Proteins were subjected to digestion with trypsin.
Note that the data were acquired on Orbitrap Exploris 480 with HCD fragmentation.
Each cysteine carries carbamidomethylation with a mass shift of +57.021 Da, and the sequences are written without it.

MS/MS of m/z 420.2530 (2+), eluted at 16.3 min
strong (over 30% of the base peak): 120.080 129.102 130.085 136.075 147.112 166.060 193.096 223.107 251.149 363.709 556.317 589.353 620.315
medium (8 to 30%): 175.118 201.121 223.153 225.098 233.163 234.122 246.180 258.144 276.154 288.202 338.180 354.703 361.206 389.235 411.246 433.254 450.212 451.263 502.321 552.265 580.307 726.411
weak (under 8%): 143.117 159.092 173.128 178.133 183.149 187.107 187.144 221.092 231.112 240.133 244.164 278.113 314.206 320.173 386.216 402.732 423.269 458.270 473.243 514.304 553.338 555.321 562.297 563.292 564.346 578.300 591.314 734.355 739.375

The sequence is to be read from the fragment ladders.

The precursor m/z of 420.2530 at charge 2+ translates to a neutral mass of 838.491 Da.

y series, C-terminal end first, starting from the mass of water plus a proton (19.018):
y1 147.112: +128.094 = K
y2 276.154: +129.042 = E
y3 389.235: +113.081 = L/I
y4 502.321: +113.086 = L/I
y5 589.353: +87.032 = S
y6 726.411: +137.058 = H
Delta (MH+ - last y): 113.09 = L/I

Beginning at a proton (1.007), read the b ions from the N-terminus:
b2 251.149: +250.142 = perhaps H + L/I (order unknown)
b3 338.180: +87.031 = S
b4 451.263: +113.083 = L/I
b5 564.346: +113.083 = L/I
Remaining mass between the last b ion and MH+ - H2O: 257.14 = perhaps E + K, or R + T (order unknown)

The spectrum matches LHSIIEK, whose calculated mass is 838.491 Da. The masses do not tell L from I, so that choice is not read from the ladders.

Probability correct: 99%
Assigned peaks: {"y6^2+": 363.709, "y5": 589.353, "b2": 251.149, "y1-H2O": 129.102, "y1": 147.112, "y1-NH3": 130.085, "y6-H2O^2+": 354.703, "y2-H2O": 258.144, "a2": 223.153, "y3": 389.235, "y2": 276.154, "y6": 726.411, "b3": 338.180, "b4": 451.263, "precursor-H2O^2+": 411.246, "int. SI": 201.121, "b4-H2O": 433.254, "int. HS": 225.098, "y4": 502.321, "b5": 564.346, "int. SI-CO": 173.128, "b3-H2O": 320.173, "a4": 423.269, "int. SII": 314.206}